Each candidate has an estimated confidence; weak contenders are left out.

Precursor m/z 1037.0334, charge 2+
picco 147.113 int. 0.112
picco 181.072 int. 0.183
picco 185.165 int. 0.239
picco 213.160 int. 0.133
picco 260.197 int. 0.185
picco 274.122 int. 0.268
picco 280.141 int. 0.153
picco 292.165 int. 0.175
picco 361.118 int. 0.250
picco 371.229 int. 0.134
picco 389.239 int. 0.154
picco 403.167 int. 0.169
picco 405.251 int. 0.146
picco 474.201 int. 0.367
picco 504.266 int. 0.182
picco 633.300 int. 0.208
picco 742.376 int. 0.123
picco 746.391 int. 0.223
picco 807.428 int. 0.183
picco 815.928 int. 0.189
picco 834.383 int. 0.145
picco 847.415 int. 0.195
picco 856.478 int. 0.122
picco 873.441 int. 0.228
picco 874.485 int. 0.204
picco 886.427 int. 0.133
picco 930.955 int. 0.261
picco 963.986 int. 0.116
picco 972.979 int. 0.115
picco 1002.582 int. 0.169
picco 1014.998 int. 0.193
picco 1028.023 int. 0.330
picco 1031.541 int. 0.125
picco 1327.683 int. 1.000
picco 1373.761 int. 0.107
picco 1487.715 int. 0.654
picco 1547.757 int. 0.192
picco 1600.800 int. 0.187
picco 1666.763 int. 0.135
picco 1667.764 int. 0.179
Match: LVDDQEEEIKKLEDELK
Conf.: almost certain, 99%
Modified residues: none
Chemical formula: C89H149N21O35
Theoretical neutral mass: 2072.0525 Da
Intensity explained: 48%
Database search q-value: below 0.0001
From protein: Uncharacterized protein (NEMVEDRAFT_v1g246748, A7SQE6)
Position in protein: 854-870
Protein's organism: Nematostella vectensis
Fragment assignments:
picco 147.113 int. 0.112 "y1"
picco 181.072 int. 0.183 "n/a"
picco 185.165 int. 0.239 "a2"
picco 213.160 int. 0.133 "b2"
picco 260.197 int. 0.185 "y2"
picco 274.122 int. 0.268 "n/a"
picco 280.141 int. 0.153 "n/a"
picco 292.165 int. 0.175 "n/a"
picco 361.118 int. 0.250 "n/a"
picco 371.229 int. 0.134 "y3-18"
picco 389.239 int. 0.154 "y3"
picco 403.167 int. 0.169 "n/a"
picco 405.251 int. 0.146 "n/a"
picco 474.201 int. 0.367 "n/a"
picco 504.266 int. 0.182 "y4"
picco 633.300 int. 0.208 "n/a"
picco 742.376 int. 0.123 "n/a"
picco 746.391 int. 0.223 "y6"
picco 807.428 int. 0.183 "n/a"
picco 815.928 int. 0.189 "y13(2+)"
picco 834.383 int. 0.145 "n/a"
picco 847.415 int. 0.195 "n/a"
picco 856.478 int. 0.122 "y7-18"
picco 873.441 int. 0.228 "y14(2+)"
picco 874.485 int. 0.204 "y7"
picco 886.427 int. 0.133 "n/a"
picco 930.955 int. 0.261 "y15(2+)"
picco 963.986 int. 0.116 "b16(2+)"
picco 972.979 int. 0.115 "n/a"
picco 1002.582 int. 0.169 "y8"
picco 1014.998 int. 0.193 "n/a"
picco 1028.023 int. 0.330 "precursor-18(2+)"
picco 1031.541 int. 0.125 "n/a"
picco 1327.683 int. 1.000 "b11"
picco 1373.761 int. 0.107 "y11"
picco 1487.715 int. 0.654 "n/a"
picco 1547.757 int. 0.192 "n/a"
picco 1600.800 int. 0.187 "n/a"
picco 1666.763 int. 0.135 "n/a"
picco 1667.764 int. 0.179 "n/a"

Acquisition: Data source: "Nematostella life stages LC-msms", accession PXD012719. The origin of the sample is Nematostella vectensis. Cleaved with trypsin. The spectra come from Q Exactive, and fragmentation was by HCD.